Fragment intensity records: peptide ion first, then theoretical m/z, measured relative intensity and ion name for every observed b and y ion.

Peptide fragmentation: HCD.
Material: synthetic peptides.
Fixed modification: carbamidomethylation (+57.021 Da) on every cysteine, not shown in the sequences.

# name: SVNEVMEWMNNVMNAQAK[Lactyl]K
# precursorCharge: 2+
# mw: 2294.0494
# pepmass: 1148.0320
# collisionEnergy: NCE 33
# Ion m/z|rel_int|label
147.113|0.259|y1
187.108|0.325|b2
301.151|0.542|b3
347.229|0.644|y2
418.266|0.577|y3
430.193|1.000|b4
529.262|0.261|b5
546.325|0.200|y4
617.362|0.375|y5
731.405|0.510|y6
789.345|0.169|b7
862.445|0.511|y7
961.514|0.149|y8
1075.556|0.149|y9
1189.599|0.495|y10
1320.640|0.300|y11
1506.719|0.190|y12

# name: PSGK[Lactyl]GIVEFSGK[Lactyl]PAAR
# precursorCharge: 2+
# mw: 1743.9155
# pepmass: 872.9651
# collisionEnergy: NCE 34
# Ion m/z|rel_int|label
175.119|0.092|y1
185.092|0.073|b2
242.114|0.072|b3
246.156|0.027|y2
317.193|0.009|y3
414.246|0.355|y4
442.230|0.256|b4
499.251|0.248|b5
612.335|0.210|b6
614.362|0.039|y5
671.383|0.163|y6
711.404|0.087|b7
758.416|0.268|y7
840.446|0.044|b8
905.484|0.434|y8
987.515|0.020|b9
1034.526|0.692|y9
1133.595|1.000|y10
1246.679|0.166|y11
1303.700|0.705|y12
1331.684|0.028|b12
1503.817|0.064|y13
1560.838|0.129|y14
1647.870|0.102|y15

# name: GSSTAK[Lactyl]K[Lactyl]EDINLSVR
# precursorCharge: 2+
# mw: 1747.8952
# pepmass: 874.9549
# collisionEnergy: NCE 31
# Ion m/z|rel_int|label
145.061|0.079|b2
175.119|0.923|y1
274.187|0.100|y2
361.219|0.495|y3
404.178|0.103|b5
473.254|0.044|y8++
474.303|0.322|y4
573.312|0.103|y9++
581.285|0.011|b10++
588.346|0.386|y5
604.294|0.120|b6
673.370|0.190|y10++
701.430|0.131|y6
804.410|0.051|b7
816.457|0.419|y7
945.500|1.000|y8
1145.616|0.957|y9
1345.732|0.499|y10
1416.769|0.268|y11

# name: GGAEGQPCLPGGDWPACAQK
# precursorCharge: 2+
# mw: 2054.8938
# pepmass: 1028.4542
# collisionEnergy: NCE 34
# Ion m/z|rel_int|label
147.113|0.080|y1
186.087|0.343|b3
275.171|0.076|y2
315.130|0.229|b4
372.151|0.071|b5
500.210|0.085|b6
506.239|0.172|y4
674.329|0.789|y6
778.853|0.078|y14++
860.408|0.414|y7
870.377|0.112|b9
1032.457|0.094|y9
1089.478|0.109|y10
1186.531|1.000|y11
1299.615|0.084|y12
1459.646|0.076|y13
1556.698|0.276|y14

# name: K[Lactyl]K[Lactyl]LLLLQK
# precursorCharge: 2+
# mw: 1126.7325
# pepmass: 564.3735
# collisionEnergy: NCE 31
# Ion m/z|rel_int|label
147.113|1.000|y1
275.171|0.110|y2
314.207|0.379|b4++
364.257|0.003|y6++
401.239|0.587|b2
427.292|0.225|b6++
464.315|0.034|y7++
501.340|0.128|y4
514.324|0.441|b3
614.424|0.299|y5
627.408|0.184|b4
727.508|0.704|y6
740.492|0.018|b5
853.576|0.013|b6
927.624|0.210|y7
981.634|0.006|b7

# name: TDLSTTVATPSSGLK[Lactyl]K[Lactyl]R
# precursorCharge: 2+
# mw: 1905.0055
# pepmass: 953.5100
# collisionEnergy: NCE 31
# Ion m/z|rel_int|label
175.119|0.137|y1
217.082|0.113|b2
330.166|0.122|b3
375.235|0.031|y2
417.198|0.090|b4
575.351|0.063|y3
619.293|0.054|b6
644.367|0.003|y11++
718.362|0.040|b7
745.415|0.005|y13++
745.457|0.096|y5
766.396|0.013|b15++
788.931|0.005|y14++
789.399|0.004|b8
832.489|0.017|y6
919.521|0.006|y7
1016.573|1.000|y8
1117.621|0.465|y9
1188.658|0.735|y10
1287.727|0.231|y11
1388.774|0.128|y12
1489.822|0.078|y13
1576.854|0.020|y14

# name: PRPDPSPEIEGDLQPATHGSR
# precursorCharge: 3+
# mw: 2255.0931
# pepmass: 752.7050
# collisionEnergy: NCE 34
# Ion m/z|rel_int|label
175.119|0.046|y1
228.619|0.027|y4++
233.624|0.002|b4++
254.161|0.089|b2
262.151|0.010|y2
279.143|0.018|y5++
314.662|0.016|y6++
319.172|0.063|y3
325.666|0.006|b6++
363.188|0.171|y7++
374.193|0.019|b7++
427.217|0.003|y8++
438.714|0.094|b8++
456.231|0.063|y4
466.241|0.362|b4
483.759|0.005|y9++
495.256|0.035|b9++
541.273|0.007|y10++
557.279|0.072|y5
559.777|0.035|b10++
563.294|0.010|b5
569.784|0.007|y11++
588.288|0.010|b11++
628.316|0.071|y6
634.305|0.006|y12++
645.802|0.159|b12++
650.326|0.157|b6
690.847|0.006|y13++
702.344|0.025|b13++
725.369|1.000|y7
747.378|0.008|b7
766.373|0.018|b14++
803.895|0.007|y15++
847.411|0.004|y16++
850.418|0.004|b16++
853.427|0.147|y8
876.421|0.311|b8
895.937|0.013|y17++
966.512|0.078|y9
989.505|0.090|b9
1081.538|0.034|y10
1118.548|0.065|b10
1138.560|0.114|y11
1175.569|0.029|b11
1267.603|0.079|y12
1290.596|0.251|b12
1380.687|0.016|y13
1403.680|0.070|b13
1509.729|0.004|y14
1531.739|0.057|b14
1606.782|0.004|y15

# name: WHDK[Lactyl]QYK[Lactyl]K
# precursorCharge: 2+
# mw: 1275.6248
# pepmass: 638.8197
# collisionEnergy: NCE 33
# Ion m/z|rel_int|label
147.113|0.230|y1
324.146|0.651|b2
347.229|0.378|y2
439.172|0.133|b3
510.292|0.209|y3
545.780|1.000|y7++
565.767|0.017|b7++
767.347|0.141|b5
838.467|0.212|y5
930.410|0.374|b6
953.494|0.747|y6
1090.553|0.191|y7
1130.526|0.063|b7

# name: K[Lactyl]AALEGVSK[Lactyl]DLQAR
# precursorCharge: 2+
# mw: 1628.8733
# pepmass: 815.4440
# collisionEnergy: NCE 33
# Ion m/z|rel_int|label
175.119|0.369|y1
246.156|0.051|y2
272.160|0.377|b2
343.198|1.000|b3
374.215|0.078|y3
456.282|0.043|b4
487.299|0.212|y4
585.324|0.159|b5
642.346|0.053|b6
828.446|0.098|b8
1045.564|0.695|y9
1174.606|0.573|y10
1287.690|0.247|y11
1358.727|0.419|y12

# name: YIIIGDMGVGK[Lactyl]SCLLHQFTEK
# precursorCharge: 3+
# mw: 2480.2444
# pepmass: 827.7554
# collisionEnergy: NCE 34
# Ion m/z|rel_int|label
147.113|0.348|y1
276.155|0.076|y2
277.155|1.000|b2
377.203|0.111|y3
390.239|0.170|b3
524.271|0.159|y4
652.330|0.136|y5
789.389|0.292|y6
806.412|0.112|b7
838.427|0.087|y14++
902.473|0.100|y7
1015.557|0.051|y8
1519.757|0.084|y12
1675.847|0.061|y14

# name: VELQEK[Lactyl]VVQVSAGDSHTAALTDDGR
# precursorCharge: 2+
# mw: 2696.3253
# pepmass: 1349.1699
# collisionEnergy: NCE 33
# Ion m/z|rel_int|label
175.119|0.263|y1
229.118|0.491|b2
232.140|0.969|y2
342.202|0.232|b3
347.167|0.854|y3
462.194|0.121|y4
470.261|0.228|b4
563.242|0.520|y5
599.304|0.250|b5
676.326|0.343|y6
747.363|0.404|y7
799.420|0.745|b6
818.400|0.302|y8
898.488|0.458|b7
919.448|0.423|y9
997.556|0.176|b8
1056.507|0.206|y10
1125.615|0.111|b9
1143.539|0.846|y11
1235.114|0.114|y23++
1315.587|0.342|y13
1386.624|0.252|y14
1473.656|1.000|y15
1572.725|0.336|y16
1700.783|0.214|y17
1799.852|0.357|y18

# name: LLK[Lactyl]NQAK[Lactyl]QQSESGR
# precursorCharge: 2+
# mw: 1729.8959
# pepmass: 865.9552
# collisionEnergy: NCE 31
# Ion m/z|rel_int|label
175.119|0.433|y1
227.175|0.191|b2
232.140|0.236|y2
319.172|0.462|y3
427.292|0.634|b3
448.215|0.197|y4
496.244|0.018|y8++
531.762|0.025|y9++
535.247|0.525|y5
541.334|0.130|b4
595.792|0.008|y10++
652.813|0.038|y11++
663.306|0.545|y6
669.393|0.077|b5
740.430|0.043|b6
752.871|0.178|y12++
791.364|0.699|y7
809.413|0.091|y13++
940.546|0.013|b7
991.480|0.786|y8
1062.517|0.858|y9
1068.605|0.032|b8
1190.576|0.458|y10
1304.619|1.000|y11
1504.735|0.208|y12